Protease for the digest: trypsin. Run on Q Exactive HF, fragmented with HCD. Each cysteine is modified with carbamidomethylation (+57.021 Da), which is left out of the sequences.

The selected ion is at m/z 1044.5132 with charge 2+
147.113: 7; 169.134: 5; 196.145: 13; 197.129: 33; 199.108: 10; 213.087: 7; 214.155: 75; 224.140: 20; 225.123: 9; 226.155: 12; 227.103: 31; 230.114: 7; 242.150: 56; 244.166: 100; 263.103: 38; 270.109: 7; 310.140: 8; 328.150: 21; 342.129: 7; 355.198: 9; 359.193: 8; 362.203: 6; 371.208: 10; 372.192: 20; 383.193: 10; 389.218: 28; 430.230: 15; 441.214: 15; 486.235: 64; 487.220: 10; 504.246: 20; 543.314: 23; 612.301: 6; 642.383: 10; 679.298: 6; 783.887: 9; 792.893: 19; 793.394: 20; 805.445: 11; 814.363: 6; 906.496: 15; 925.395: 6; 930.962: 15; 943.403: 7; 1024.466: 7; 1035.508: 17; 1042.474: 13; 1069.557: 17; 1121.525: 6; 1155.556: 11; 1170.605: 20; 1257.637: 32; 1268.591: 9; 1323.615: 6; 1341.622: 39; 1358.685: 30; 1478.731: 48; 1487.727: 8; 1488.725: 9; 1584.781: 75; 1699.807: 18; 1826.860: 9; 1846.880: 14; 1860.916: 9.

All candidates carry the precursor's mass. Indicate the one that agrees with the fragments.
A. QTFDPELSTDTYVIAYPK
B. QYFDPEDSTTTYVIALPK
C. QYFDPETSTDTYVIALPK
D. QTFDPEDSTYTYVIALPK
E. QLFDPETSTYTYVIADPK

Chosen: E (QLFDPETSTYTYVIADPK).

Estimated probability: 99%
Ions assigned: 147.113 [y1]; 199.108 [PE-CO internal]; 213.087 [DP internal]; 214.155 [a2]; 224.140 [b2-H2O]; 225.123 [b2-NH3]; 226.155 [y2-H2O]; 227.103 [PE internal]; 242.150 [b2]; 244.166 [y2]; 263.103 [FD internal]; 310.140 [PET-H2O internal]; 328.150 [PET internal]; 342.129 [DPE internal]; 359.193 [y3]; 371.208 [b3-H2O]; 372.192 [b3-NH3]; 389.218 [b3]; 430.230 [y4]; 486.235 [b4-H2O]; 487.220 [b4-NH3]; 504.246 [b4]; 543.314 [y5]; 642.383 [y6]; 679.298 [PETSTY internal]; 783.887 [y14-H2O++]; 792.893 [y14++]; 793.394 [y14++ 13C]; 805.445 [y7]; 814.363 [b7-NH3]; 906.496 [y8]; 1035.508 [prec-H2O++]; 1069.557 [y9]; 1170.605 [y10]; 1257.637 [y11]; 1358.685 [y12]; 1487.727 [y13]; 1488.725 [y13 13C]; 1584.781 [y14]; 1699.807 [y15]; 1826.860 [b16-H2O]; 1846.880 [y16]